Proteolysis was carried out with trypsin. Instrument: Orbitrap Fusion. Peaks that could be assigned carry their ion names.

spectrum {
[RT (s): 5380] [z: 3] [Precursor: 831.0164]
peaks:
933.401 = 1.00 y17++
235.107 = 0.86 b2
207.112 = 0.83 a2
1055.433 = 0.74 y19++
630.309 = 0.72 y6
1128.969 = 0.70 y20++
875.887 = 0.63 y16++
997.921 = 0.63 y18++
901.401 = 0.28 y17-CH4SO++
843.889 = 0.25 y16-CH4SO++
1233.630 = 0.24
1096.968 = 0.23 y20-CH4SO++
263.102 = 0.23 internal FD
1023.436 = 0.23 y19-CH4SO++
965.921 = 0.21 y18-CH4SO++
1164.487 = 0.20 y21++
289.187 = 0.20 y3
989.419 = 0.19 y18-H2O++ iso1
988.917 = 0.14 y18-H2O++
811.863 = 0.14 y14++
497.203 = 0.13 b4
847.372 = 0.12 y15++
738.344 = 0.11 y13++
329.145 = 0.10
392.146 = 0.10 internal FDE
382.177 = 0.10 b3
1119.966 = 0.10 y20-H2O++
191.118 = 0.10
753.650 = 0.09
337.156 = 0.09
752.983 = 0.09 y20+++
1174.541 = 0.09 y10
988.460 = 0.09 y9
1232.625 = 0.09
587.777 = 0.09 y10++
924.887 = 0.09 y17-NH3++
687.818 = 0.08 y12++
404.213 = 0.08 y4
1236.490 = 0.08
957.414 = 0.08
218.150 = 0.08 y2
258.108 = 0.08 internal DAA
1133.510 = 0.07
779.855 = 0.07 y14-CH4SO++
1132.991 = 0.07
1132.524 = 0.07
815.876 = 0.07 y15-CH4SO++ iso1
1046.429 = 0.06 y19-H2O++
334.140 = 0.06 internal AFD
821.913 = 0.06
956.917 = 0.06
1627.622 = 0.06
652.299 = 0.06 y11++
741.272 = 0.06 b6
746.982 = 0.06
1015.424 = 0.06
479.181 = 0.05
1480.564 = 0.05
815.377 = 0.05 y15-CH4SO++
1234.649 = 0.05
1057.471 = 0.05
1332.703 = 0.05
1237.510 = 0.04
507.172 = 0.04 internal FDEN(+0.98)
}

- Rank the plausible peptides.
  YAFDEN(+0.98)GAM(+15.99)TAEWSRDPEDAAK
Assignment confidence: near certain, 99%